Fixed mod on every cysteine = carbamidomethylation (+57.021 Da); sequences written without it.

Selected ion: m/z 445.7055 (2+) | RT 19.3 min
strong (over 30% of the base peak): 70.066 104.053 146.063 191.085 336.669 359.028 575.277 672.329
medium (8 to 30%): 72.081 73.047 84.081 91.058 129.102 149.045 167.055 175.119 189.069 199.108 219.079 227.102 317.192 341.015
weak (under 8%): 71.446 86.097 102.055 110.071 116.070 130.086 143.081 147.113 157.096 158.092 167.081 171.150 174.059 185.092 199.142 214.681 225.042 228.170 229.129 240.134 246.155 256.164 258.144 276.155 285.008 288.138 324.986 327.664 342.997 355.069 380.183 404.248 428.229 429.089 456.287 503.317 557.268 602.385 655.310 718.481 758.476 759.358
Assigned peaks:
y1 175.119
y2 246.155
y3 317.192
y5 575.277
y5²⁺ 288.138
y6 672.329
y6²⁺ 336.669
y7 759.358
y7²⁺ 380.183
b2 219.079
y1-NH3 158.092
y2-NH3 229.129
y4-H2O 428.229
y5-H2O 557.268
y6-NH3 655.310
y6-H2O²⁺ 327.664
a2 191.085
int. AA 143.081
int. SP-CO 157.096
int. SP-H2O 167.081
int. SP 185.092
int. PE-CO 199.108
int. PE 227.102
immonium P 70.066
immonium E 102.055
immonium M 104.053
Assignment: MSPEEAAR 0.99
Modifications: none | Molecular formula: C35H59N11O14S | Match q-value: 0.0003 | Taxon: Dreissena polymorpha | Measured neutral mass: 889.396 Da | Residues the ladder does not order: none

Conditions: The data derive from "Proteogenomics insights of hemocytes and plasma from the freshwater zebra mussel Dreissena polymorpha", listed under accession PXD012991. The sample material stems from Dreissena polymorpha. Proteolysis: trypsin. Acquisition instrument: Q Exactive.